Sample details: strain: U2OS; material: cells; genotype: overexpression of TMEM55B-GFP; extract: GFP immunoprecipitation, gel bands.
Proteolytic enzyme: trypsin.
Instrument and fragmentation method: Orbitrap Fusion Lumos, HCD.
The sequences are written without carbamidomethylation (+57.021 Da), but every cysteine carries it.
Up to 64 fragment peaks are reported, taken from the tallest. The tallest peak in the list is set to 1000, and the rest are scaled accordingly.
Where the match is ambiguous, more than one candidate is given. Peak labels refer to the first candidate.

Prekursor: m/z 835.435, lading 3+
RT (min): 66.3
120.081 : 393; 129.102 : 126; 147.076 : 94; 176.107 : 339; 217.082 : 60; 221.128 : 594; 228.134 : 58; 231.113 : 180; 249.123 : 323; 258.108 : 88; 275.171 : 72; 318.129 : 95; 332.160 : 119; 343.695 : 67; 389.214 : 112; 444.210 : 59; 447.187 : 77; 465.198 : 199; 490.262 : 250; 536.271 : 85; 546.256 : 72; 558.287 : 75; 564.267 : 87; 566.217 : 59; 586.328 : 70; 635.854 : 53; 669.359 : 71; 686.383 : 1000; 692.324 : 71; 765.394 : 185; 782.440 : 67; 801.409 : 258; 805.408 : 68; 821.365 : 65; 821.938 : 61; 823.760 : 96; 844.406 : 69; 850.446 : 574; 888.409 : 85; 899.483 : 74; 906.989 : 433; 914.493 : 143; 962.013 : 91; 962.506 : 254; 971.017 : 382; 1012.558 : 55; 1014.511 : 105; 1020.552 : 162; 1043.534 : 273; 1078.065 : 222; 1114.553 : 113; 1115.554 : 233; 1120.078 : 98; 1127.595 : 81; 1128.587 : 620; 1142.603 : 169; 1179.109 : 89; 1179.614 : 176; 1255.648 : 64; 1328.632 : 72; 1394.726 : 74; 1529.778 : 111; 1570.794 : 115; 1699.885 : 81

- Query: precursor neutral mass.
  Neutral mass: 2503.283 Da; formula: (m/z − 1.00728) × 3.

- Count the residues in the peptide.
  Length: 23 residues.

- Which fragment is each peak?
  - 275.17: y2
- 389.21: y3
- 490.26: y4
- 686.38: y6
- 343.70: y6^2
- 801.41: y7
- 914.49: y8
- 1043.53: y9
- 1142.60: y10
- 635.85: y11^2
- 1529.78: y14
- 765.39: y14^2
- 821.94: y15^2
- 1699.89: y16
- 850.45: y16^2
- 906.99: y17^2
- 971.02: y18^2
- 1020.55: y19^2
- 1078.07: y20^2
- 1128.59: y21^2
- 1179.11: y22^2
- 249.12: b2
- 465.20: b4
- 564.27: b5
- 692.32: b6
- 805.41: b7
- 129.10: y1-H2O
- 669.36: y6-NH3
- 962.01: y18-H2O^2
- 962.51: y18-NH3^2
- 1120.08: y21-NH3^2
- 231.11: b2-H2O
- 332.16: b3-H2O
- 447.19: b4-H2O
- 546.26: b5-H2O
- 221.13: a2
- 536.27: a5
- 217.08: internal TD
- 228.13: internal VQ
- 318.13: internal TTD
- 444.21: internal TDVQ
- 120.08: Imm-F
- 1179.61: y22^2 iso1

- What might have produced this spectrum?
  FTTDVQLGISGDKVEIDPVTNQK
Conf.: high, 99%
Close rivals: none

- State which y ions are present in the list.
  y2, y3, y4, y6, y7, y8, y9, y10, y11, y14, y15, y16, y17, y18, y19, y20, y21 and y22.

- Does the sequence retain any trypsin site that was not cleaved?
  The count is 1, after K13.

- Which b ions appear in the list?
  b2, b4, b5, b6 and b7.